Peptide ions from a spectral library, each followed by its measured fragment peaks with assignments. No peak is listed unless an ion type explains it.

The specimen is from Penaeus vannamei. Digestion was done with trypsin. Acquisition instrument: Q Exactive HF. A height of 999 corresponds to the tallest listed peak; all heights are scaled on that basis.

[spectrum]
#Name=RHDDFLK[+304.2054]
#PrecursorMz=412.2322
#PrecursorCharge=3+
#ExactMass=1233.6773
110.071   473 (H immonium)
112.087   82 (R-NH3 immonium)
205.101   97 (b3++)
262.614   542 (b4++)
409.194   89 (b3+)
451.316   906 (y1+)
524.221   999 (b4+)
564.402   128 (y2+)
671.291   351 (b5+)
Assignment confidence: probable

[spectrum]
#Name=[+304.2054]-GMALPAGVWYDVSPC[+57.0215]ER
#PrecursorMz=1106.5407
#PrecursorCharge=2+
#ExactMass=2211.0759
159.091   170 (W immonium)
175.119   228 (y1+)
325.188   104 (int PAGV)
362.230   319 (b1+)
465.276   163 (a2+)
493.269   495 (b2+)
536.313   142 (a3+)
544.213   189 (y4-NH3+)
561.244   137 (y4+)
564.308   999 (b3+)
648.276   105 (y5+)
677.395   494 (b4+)
747.340   438 (y6+)
902.502   79 (b7+)
1211.522   92 (y9+)
1535.693   416 (y13+)
1648.805   67 (y14+)
Assignment confidence: secure